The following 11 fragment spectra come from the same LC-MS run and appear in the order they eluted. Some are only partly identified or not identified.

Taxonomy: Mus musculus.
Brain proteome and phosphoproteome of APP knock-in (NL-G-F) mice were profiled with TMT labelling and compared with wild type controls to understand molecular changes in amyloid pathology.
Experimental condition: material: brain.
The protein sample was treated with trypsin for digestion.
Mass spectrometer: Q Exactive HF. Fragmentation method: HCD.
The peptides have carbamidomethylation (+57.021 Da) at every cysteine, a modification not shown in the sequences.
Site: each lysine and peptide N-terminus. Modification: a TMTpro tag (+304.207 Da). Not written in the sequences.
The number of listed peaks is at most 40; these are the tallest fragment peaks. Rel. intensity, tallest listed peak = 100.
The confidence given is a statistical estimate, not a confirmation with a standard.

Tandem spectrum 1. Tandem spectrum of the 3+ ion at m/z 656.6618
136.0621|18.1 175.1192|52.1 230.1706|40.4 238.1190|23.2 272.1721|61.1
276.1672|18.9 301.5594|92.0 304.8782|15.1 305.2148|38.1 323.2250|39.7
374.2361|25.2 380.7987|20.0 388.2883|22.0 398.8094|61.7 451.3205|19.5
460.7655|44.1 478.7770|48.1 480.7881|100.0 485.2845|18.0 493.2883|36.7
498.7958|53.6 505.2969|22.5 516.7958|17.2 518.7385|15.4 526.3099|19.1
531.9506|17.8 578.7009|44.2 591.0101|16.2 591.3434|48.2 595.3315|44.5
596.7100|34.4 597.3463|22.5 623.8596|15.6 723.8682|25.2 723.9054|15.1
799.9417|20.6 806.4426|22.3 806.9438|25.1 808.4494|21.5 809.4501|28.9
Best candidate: KSPS(ph)ADS(ph)IHTR at M+1
Estimated confidence: 15%
Other contenders: KS(ph)PSADS(ph)IHTR at M+1 (15%)
These differ only in where the modification sits.
Precursor neutral mass: 1966.964 Da (M+1 peak)
Fragment annotation for the first candidate: 175.12 is y1 | 595.33 is y5-H3PO4 | 305.21 is tag ion | 526.31 is y4 | 276.17 is y2

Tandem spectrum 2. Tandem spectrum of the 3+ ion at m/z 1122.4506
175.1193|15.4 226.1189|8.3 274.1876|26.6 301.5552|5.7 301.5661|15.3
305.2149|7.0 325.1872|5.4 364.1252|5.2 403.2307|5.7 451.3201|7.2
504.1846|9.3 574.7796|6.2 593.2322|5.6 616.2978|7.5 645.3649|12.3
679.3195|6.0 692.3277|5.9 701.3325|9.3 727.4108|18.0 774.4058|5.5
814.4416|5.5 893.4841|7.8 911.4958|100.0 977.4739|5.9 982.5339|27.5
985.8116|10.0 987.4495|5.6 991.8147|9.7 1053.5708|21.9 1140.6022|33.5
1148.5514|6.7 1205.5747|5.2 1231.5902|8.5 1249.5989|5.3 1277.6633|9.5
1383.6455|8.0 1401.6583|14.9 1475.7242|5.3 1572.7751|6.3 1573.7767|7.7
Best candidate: S(ph)RDESASETS(ph)T(ph)PS(ph)EHSAAPSPQVEVR
Estimated confidence: 85%
Precursor error: +1.2 ppm | Precursor neutral mass: 3364.330 Da
Fragment annotation: 911.50 is y8 | 1140.60 is y11 | 982.53 is y9 | 274.19 is y2 | 1053.57 is y10 | 727.41 is y6 | 175.12 is y1 | 645.36 is b3-H3PO4 | 1277.66 is y12 | 226.12 is int(PQ) | 893.48 is y8-H2O | 1573.78 is y15-H3PO4 M+1 | 305.21 is tag ion | 1148.55 is b8-H3PO4 | 1572.78 is y15-H3PO4 | 574.78 is b8-H3PO4²⁺ | 403.23 is y3 | 774.41 is b4-H3PO4 | 814.44 is y7 | 325.19 is int(PQV) | 1249.60 is b9-H3PO4 | 1475.72 is y14-H3PO4

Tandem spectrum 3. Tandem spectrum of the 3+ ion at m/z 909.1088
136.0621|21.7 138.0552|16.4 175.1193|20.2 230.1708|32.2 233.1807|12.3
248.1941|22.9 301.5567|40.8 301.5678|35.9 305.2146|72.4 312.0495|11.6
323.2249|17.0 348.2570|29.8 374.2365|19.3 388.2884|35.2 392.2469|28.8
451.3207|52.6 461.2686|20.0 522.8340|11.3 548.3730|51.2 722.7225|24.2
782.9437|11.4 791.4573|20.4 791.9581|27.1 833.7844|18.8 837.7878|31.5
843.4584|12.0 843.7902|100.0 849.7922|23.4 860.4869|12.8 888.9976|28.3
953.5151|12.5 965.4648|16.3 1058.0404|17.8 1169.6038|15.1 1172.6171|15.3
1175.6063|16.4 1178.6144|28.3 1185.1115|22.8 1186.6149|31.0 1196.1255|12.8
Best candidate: SS(ph)YEGHPLS(ph)EERRPSPK at M+1
Estimated confidence: 25%
Other contenders: SSYEGHPLS(ph)EERRPS(ph)PK at M+1 (20%); SS(ph)YEGHPLSEERRPS(ph)PK at M+1 (15%); S(ph)SYEGHPLS(ph)EERRPSPK at M+1 (10%)
These differ only in where the modification sits.
Precursor neutral mass: 2724.305 Da (M+1 peak)
Fragment annotation for the first candidate: 305.21 is tag ion | 451.32 is y1 | 548.37 is y2 | 392.25 is b1 | 791.96 is y11-H3PO4²⁺ M+1 | 791.46 is y11-H3PO4²⁺ | 461.27 is b2-H3PO4 | 522.83 is y6²⁺

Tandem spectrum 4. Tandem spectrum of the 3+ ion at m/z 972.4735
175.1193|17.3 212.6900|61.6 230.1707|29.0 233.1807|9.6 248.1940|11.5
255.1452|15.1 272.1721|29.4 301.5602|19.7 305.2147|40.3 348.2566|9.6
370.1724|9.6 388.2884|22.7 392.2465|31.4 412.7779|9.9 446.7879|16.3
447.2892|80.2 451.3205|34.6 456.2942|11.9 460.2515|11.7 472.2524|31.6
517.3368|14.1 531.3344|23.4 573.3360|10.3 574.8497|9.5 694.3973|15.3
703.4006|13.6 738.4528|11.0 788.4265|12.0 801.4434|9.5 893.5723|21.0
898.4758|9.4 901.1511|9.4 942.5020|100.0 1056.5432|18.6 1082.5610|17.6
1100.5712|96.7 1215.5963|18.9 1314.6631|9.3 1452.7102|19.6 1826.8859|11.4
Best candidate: SKS(ph)PAST(ph)SSVN(deam)GTPGSQLSTPR
Estimated confidence: 90%
Precursor error: +0.5 ppm | Precursor neutral mass: 2914.399 Da
Fragment annotation: 942.50 is y9 | 1100.57 is y11 | 447.29 is b3-H3PO4²⁺ | 305.21 is tag ion | 392.25 is b1 | 272.17 is y2 | 531.33 is b5-H3PO4²⁺ | 893.57 is b3-H3PO4 | 1215.60 is y12 | 1082.56 is y11-H2O | 175.12 is y1 | 255.15 is y2-NH3 | 788.43 is y7 | 460.25 is y4 | 1826.89 is y19-H3PO4 | 573.34 is y5 | 412.78 is b2²⁺ | 370.17 is int(PGSQ) | 574.85 is b6-H3PO4²⁺ | 1314.66 is y13

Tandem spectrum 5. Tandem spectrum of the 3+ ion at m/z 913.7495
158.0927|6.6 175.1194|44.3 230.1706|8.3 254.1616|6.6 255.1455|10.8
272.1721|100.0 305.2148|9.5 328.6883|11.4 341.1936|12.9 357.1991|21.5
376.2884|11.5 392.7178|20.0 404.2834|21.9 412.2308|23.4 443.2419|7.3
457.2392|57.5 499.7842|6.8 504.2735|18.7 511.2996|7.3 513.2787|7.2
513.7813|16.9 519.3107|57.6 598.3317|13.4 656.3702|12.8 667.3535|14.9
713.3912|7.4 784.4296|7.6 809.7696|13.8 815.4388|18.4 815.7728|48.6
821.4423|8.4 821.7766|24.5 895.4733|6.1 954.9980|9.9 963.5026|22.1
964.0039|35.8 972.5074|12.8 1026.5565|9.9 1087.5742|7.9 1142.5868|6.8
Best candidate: VFDDDSDDIEEEEEADEK at M+2
Estimated confidence: 50%
Other contenders: YRTTSSANNPNLMYQDECDR (15%)
The fragments do not clearly separate these candidates.
Precursor neutral mass: 2738.227 Da (M+2 peak)
Fragment annotation for the first candidate: 404.28 is b1 | 376.29 is a1 | 305.21 is tag ion | 895.47 is y5

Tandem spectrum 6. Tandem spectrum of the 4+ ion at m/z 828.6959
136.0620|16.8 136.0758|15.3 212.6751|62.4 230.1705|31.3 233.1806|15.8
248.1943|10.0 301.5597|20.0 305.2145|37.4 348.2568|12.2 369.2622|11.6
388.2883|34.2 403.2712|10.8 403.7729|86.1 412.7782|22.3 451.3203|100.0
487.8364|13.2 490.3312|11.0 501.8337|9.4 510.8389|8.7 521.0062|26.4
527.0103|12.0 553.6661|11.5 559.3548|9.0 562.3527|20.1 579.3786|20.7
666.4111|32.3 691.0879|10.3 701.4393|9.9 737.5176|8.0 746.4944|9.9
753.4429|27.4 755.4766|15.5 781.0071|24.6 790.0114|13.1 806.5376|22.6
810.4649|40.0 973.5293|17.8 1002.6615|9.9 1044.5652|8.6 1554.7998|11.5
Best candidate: KS(ph)PVGKS(ph)PPATGSAYGSSQK at M+1
Estimated confidence: 35%
Other contenders: KS(ph)PVGKSPPATGS(ph)AYGSSQK at M+1 (30%); KS(ph)PVGKSPPAT(ph)GSAYGSSQK at M+1 (30%)
These differ only in where the modification sits.
Precursor neutral mass: 3310.754 Da (M+1 peak)
Fragment annotation for the first candidate: 451.32 is y1 | 403.77 is b2-H3PO4²⁺ | 810.46 is y5 | 305.21 is tag ion | 666.41 is y3 | 753.44 is y4 | 806.54 is b2-H3PO4 | 579.38 is y2 | 562.35 is y2-NH3 | 973.53 is y6 | 136.08 is Imm-Y | 369.26 is b1²⁺ | 1554.80 is y13 | 490.33 is int(GK) | 746.49 is b6-H3PO4²⁺ | 1002.66 is b4-H3PO4 | 501.83 is b4-H3PO4²⁺ | 1044.57 is y7 | 737.52 is b1

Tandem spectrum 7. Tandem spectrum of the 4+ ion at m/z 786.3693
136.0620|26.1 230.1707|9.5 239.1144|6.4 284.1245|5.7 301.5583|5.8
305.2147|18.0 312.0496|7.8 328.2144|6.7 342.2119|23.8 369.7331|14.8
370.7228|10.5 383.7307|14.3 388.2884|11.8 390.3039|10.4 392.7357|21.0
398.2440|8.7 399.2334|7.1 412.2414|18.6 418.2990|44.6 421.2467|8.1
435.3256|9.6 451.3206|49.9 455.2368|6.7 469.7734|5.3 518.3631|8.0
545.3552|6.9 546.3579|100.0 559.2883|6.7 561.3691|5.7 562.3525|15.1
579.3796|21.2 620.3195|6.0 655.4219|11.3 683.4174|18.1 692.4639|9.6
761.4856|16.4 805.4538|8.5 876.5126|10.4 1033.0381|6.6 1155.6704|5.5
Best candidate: LQHTGPADDGATRS(ph)PS(ph)IDS(ph)IQK
Estimated confidence: 50%
Other contenders: LQHTGPADDGAT(ph)RS(ph)PSIDS(ph)IQK (35%); LQHTGPADDGAT(ph)RSPS(ph)IDS(ph)IQK (10%)
These differ only in where the modification sits.
Precursor neutral mass: 3141.448 Da
Fragment annotation for the first candidate: 546.36 is b2 | 451.32 is y1 | 418.30 is b1 | 342.21 is b3²⁺ | 579.38 is y2 | 392.74 is b4²⁺ | 412.24 is b5-H2O²⁺ | 683.42 is b3 | 305.21 is tag ion | 761.49 is y4-H3PO4 | 562.35 is y2-NH3 | 383.73 is b4-H2O²⁺ | 655.42 is a3 | 390.30 is a1 | 876.51 is y5-H3PO4 | 692.46 is y3 | 421.25 is b5²⁺ | 518.36 is a2 | 239.11 is int(HT) | 620.32 is b9²⁺ | 561.37 is y2-H2O | 284.12 is int(PAD) | 469.77 is b6²⁺

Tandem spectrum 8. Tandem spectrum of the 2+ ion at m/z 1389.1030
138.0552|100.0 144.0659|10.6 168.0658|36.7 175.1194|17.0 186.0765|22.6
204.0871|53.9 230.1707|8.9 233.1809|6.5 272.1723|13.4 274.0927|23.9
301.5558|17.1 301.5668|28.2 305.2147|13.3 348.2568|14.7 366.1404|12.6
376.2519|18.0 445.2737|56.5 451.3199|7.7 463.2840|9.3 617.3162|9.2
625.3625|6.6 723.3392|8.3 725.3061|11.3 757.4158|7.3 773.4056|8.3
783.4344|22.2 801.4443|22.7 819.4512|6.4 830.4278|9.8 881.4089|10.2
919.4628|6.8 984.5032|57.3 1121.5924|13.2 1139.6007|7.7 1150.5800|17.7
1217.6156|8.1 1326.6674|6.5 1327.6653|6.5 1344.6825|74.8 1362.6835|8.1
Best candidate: AS(ph)PTGTPGTT(ph)PPPS(ph)PGGGVGGAAWR
Estimated confidence: 65%
Other contenders: AS(ph)PTGTPGT(ph)TPPPS(ph)PGGGVGGAAWR (5%); ASPT(ph)GTPGTT(ph)PPPS(ph)PGGGVGGAAWR (5%)
These differ only in where the modification sits.
Precursor neutral mass: 2776.191 Da
Fragment annotation for the first candidate: 1344.68 is y15-H3PO4 | 984.50 is y11 | 445.27 is b2-H3PO4 | 801.44 is b6-H3PO4 | 376.25 is b1 | 1150.58 is y13-H3PO4 | 175.12 is y1 | 348.26 is a1 | 305.21 is tag ion | 881.41 is b6-H2O | 830.43 is y9 | 617.32 is y6 | 773.41 is y8 | 723.34 is b4-H2O

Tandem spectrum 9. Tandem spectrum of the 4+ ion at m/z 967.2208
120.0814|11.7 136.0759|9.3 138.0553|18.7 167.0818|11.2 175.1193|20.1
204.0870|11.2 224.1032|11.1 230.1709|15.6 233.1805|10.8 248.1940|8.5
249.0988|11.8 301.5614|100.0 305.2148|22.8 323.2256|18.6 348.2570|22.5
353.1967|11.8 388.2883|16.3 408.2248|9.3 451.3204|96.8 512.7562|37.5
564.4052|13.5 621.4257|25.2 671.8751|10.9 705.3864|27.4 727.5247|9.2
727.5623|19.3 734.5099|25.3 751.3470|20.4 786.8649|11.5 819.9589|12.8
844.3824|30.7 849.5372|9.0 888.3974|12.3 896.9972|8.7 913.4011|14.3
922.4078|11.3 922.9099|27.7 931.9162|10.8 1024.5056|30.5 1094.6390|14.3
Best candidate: REDGFDFSNEADSSIPGS(ph)PIQHGSTDLGIK at M+1
Estimated confidence: 70%
Other contenders: REDGFDFSNEADSS(ph)IPGSPIQHGSTDLGIK at M+1 (15%); REDGFDFSNEADS(ph)SIPGSPIQHGSTDLGIK at M+1 (5%)
These differ only in where the modification sits.
Precursor neutral mass: 3864.854 Da (M+1 peak)
Fragment annotation for the first candidate: 451.32 is y1 | 512.76 is b6²⁺ | 844.38 is b12²⁺ | 1024.51 is b6 | 922.91 is b14-H2O²⁺ M+1 | 705.39 is b3 | 734.51 is y4 | 621.43 is y3 | 305.21 is tag ion | 751.35 is b10²⁺ | 1094.64 is y8 | 564.41 is y2 | 819.96 is y13-H3PO4²⁺ | 353.20 is b3²⁺ | 120.08 is Imm-F | 786.86 is b11²⁺ | 922.41 is b14-H2O²⁺ | 671.88 is y10-NH3²⁺ | 849.54 is y5 | 897.00 is y15-H3PO4²⁺

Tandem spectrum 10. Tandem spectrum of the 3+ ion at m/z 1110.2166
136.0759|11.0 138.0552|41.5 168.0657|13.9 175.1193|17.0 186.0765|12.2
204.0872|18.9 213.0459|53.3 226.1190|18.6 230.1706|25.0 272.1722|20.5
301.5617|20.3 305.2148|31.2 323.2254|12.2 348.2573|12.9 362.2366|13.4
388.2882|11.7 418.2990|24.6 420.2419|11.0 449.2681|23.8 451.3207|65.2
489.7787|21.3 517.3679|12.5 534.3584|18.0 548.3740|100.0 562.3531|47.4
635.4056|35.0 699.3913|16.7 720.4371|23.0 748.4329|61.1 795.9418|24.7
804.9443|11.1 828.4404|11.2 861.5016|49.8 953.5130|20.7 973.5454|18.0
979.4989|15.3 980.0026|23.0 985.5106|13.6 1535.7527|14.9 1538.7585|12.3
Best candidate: LVRPLSM(ox)SHSFDLS(ph)DVTT(ph)PESPK at M+1
Estimated confidence: 20%
Other contenders: LVRPLSM(ox)SHSFDLSDVT(ph)T(ph)PESPK at M+1 (15%); LVRPLSM(ox)SHS(ph)FDLSDVTT(ph)PESPK at M+1 (5%); LVRPLSM(ox)SHS(ph)FDLS(ph)DVTTPESPK at M+1 (5%)
These differ only in where the modification sits.
Precursor neutral mass: 3327.628 Da (M+1 peak)
Fragment annotation for the first candidate: 548.37 is y2 | 451.32 is y1 | 861.50 is y5 | 635.41 is y3 | 305.21 is tag ion | 418.30 is b1 | 517.37 is b2

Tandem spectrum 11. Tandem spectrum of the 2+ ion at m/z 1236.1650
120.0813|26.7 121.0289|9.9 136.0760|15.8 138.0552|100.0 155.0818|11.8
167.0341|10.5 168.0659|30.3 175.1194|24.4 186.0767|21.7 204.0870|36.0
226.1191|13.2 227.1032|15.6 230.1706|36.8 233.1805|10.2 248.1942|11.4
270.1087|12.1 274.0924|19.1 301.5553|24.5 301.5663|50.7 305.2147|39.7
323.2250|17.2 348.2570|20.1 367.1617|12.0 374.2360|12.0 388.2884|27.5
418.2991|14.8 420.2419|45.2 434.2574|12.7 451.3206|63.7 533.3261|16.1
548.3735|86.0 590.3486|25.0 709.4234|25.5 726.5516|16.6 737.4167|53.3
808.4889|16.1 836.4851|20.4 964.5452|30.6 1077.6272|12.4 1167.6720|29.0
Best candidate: DLGFVQLQPPGDLAS(ph)PK at M+1
Estimated confidence: 95%
Precursor neutral mass: 2470.315 Da (M+1 peak)
Fragment annotation: 548.37 is y2 | 451.32 is y1 | 737.42 is b4 | 420.24 is b1 | 305.21 is tag ion | 964.55 is b6 | 1167.67 is y9-H3PO4 | 120.08 is Imm-F | 709.42 is a4 | 590.35 is b3 | 836.49 is b5 | 533.33 is b2 | 808.49 is a5 | 1077.63 is b7 | 270.11 is int(PGD) | 367.16 is int(PPGD)